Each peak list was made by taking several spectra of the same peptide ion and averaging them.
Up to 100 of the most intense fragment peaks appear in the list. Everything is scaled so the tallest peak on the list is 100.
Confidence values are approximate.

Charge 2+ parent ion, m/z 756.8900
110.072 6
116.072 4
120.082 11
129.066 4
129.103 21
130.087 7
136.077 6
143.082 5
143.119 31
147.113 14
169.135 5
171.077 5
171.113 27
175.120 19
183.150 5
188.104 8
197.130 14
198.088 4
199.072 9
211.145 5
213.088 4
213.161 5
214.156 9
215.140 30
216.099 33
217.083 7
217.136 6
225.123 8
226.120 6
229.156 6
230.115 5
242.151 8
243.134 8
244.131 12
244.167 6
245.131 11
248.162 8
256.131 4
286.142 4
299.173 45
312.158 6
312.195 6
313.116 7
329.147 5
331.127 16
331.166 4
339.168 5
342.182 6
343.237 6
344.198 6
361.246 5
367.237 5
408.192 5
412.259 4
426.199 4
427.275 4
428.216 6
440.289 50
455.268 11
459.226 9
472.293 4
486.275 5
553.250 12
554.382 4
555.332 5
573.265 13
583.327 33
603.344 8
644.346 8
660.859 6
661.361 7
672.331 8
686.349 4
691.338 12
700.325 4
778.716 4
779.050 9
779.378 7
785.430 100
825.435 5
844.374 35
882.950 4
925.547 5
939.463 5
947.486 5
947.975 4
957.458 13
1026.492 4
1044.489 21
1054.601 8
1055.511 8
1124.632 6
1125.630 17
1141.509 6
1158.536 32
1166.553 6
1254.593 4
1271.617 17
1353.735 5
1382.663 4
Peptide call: AVQLNSLSGFC[+31.9898]LTK (prob. 90%)
Modifications: dioxidation on C11 | Molecular formula: C65H109N17O22S | Intensity explained: 17% | Backbone bonds with an ion: 6 of 13 | Order not fixed by the main ion series: A1-V2, N5-C11
Peaks accounted for:
y1 147.113
y2 248.162
y3 361.246
b2 171.113
b3 299.173
b4 412.259
y1-H2O 129.103
y1-NH3 130.087
y3-H2O 343.237
a2 143.119
Imm-F 120.082

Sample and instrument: The sample is from Escherichia coli. Fragmentation | HCD.